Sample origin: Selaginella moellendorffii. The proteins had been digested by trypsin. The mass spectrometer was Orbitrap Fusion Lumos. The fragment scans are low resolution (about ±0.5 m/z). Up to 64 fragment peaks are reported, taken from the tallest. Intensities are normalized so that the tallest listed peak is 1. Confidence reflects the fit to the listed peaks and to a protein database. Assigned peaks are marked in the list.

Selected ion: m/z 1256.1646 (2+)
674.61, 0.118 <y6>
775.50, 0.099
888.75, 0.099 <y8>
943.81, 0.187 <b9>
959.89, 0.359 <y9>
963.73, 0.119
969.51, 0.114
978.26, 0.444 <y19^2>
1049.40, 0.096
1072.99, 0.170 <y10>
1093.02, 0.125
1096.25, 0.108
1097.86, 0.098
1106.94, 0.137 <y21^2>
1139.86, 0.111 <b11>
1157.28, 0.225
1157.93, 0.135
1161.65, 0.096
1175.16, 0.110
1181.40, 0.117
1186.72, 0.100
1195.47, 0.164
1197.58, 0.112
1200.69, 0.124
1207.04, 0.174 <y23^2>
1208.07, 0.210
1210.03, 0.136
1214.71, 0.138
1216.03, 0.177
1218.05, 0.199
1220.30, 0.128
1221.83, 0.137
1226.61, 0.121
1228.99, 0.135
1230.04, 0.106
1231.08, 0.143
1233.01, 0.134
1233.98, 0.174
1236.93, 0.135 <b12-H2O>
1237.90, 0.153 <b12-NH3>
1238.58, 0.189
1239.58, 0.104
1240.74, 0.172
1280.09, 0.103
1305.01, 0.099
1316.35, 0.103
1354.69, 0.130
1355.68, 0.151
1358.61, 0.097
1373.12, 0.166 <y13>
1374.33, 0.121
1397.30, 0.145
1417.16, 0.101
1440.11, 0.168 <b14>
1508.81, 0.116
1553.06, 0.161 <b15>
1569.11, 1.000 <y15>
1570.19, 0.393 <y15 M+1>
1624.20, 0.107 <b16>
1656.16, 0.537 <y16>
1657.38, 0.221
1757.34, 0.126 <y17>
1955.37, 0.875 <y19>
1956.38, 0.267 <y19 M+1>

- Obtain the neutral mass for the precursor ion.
  Using (m/z − 1.00728) × 2, the mass is 2510.315 Da.

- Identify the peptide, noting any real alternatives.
  1. VVTQEPTTSPVDGQIALTDLEAVK, probability 99%